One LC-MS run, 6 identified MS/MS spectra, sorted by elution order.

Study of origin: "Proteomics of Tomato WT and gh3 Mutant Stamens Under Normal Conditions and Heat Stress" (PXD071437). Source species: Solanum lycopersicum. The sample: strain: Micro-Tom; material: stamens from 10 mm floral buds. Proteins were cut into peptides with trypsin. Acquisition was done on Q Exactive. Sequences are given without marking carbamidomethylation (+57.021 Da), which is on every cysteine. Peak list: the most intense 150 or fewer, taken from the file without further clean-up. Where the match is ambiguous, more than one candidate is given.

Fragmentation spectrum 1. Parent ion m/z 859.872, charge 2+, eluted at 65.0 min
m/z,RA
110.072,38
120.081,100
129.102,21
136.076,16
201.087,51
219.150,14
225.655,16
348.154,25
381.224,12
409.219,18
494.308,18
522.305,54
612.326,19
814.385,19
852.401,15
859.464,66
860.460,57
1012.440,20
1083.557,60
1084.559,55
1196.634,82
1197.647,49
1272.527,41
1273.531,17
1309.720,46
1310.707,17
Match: EAFVEMCADEYVQK (very likely)
Assigned peaks:
y7 852.401
y8 1012.440
y10 1272.527
b2 201.087
b3 348.154
y1-18 129.102
Imm-F 120.081
Imm-Y 136.076
y10 M+1 1273.531

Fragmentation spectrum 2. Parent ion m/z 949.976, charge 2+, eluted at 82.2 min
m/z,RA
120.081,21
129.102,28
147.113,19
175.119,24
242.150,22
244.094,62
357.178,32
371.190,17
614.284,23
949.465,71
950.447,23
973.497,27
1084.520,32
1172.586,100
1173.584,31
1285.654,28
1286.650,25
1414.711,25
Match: NELQEIAQAEADVNNLK (very likely)
Assigned peaks:
y1 147.113
y9 973.497
y11 1172.586
y12 1285.654
y13 1414.711
b2 244.094
b3 357.178
b5 614.284
y1-18 129.102
y10-17 1084.520
LQ internal 242.150
y11 M+1 1173.584
y12 M+1 1286.650

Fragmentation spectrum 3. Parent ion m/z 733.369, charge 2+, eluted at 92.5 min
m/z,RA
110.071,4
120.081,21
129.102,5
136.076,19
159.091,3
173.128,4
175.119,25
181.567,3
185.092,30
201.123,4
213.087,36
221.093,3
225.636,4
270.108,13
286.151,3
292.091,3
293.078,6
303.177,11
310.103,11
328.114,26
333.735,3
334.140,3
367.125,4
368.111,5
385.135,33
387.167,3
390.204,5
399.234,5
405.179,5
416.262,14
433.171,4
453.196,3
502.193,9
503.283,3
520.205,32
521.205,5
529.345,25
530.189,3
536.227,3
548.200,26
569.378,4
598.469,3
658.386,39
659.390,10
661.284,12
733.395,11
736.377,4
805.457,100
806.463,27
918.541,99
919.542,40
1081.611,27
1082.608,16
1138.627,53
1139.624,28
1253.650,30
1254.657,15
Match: DPDGYLFEIIQR (near certain)
Assigned peaks:
y1 175.119
y2 303.177
y3 416.262
y4 529.345
y5 658.386
y6 805.457
y7 918.541
y8 1081.611
y9 1138.627
y10 1253.650
b2 213.087
b3 328.114
b4 385.135
b5 548.200
b6 661.284
y2-17 286.151
y3-17 399.234
b3-18 310.103
b4-18 367.125
b5-18 530.189
a2 185.092
a5 520.205
GY internal 221.093
PDG internal 270.108
LFE internal 390.204
PDGY internal 433.171
LFEI internal 503.283
Imm-F 120.081
Imm-Y 136.076
a5 M+1 521.205
y5 M+1 659.390
y6 M+1 806.463
y7 M+1 919.542
y8 M+1 1082.608
y9 M+1 1139.624
y10 M+1 1254.657

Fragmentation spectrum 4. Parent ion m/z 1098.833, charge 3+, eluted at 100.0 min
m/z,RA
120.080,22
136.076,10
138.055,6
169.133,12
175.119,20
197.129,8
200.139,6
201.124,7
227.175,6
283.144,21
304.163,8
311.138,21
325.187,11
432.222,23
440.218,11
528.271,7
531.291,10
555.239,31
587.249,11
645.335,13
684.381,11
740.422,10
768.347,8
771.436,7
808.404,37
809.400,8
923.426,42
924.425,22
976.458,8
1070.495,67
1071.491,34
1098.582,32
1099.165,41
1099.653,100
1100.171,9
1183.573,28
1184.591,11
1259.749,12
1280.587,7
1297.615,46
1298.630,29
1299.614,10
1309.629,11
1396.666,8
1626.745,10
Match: FYFEVNDDNSLPVQDDVNLFDYNVQER (near certain)
Assigned peaks:
y1 175.119
y2 304.163
y3 432.222
y4 531.291
y5 645.335
y6 808.404
y7 923.426
y8 1070.495
y9 1183.573
y10 1297.615
y11 1396.666
y13 1626.745
b2 311.138
b4 587.249
y10-17 1280.587
a2 283.144
PV-28 internal 169.133
PV internal 197.129
SL internal 201.124
PVQ internal 325.187
PVQD internal 440.218
PVQDD internal 555.239
Imm-F 120.080
Imm-Y 136.076
y7 M+1 924.425
y8 M+1 1071.491
y10 M+1 1298.630

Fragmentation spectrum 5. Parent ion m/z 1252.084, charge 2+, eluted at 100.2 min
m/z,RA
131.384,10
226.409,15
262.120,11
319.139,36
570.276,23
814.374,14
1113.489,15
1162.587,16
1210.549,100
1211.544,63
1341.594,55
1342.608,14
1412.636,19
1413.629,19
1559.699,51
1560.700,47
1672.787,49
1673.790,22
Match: NFGIGADGVIFAMPGVNGTDYTMR (very likely)
Assigned peaks:
y4 570.276
y10 1113.489
y11 1210.549
y12 1341.594
y13 1412.636
y14 1559.699
y15 1672.787
b2 262.120
b3 319.139
b12 1162.587
b9-17 814.374
y11 M+1 1211.544
y12 M+1 1342.608
y13 M+1 1413.629
y14 M+1 1560.700
y15 M+1 1673.790

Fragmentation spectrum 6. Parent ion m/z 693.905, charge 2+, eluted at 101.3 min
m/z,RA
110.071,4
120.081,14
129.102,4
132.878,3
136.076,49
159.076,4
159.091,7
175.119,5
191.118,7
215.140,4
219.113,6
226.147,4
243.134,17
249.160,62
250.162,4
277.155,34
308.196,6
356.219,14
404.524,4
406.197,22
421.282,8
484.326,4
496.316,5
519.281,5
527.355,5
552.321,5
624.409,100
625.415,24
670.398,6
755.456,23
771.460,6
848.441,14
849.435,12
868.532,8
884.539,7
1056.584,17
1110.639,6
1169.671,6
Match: YLEILMPPLIGK (near certain)
Assigned peaks:
y5 527.355
y6 624.409
y8 868.532
b2 277.155
b3 406.197
b4 519.281
y1-18 129.102
a2 249.160
LE-28 internal 215.140
LE internal 243.134
PPL internal 308.196
LEI internal 356.219
PPLI internal 421.282
Imm-Y 136.076
a2 M+1 250.162
y6 M+1 625.415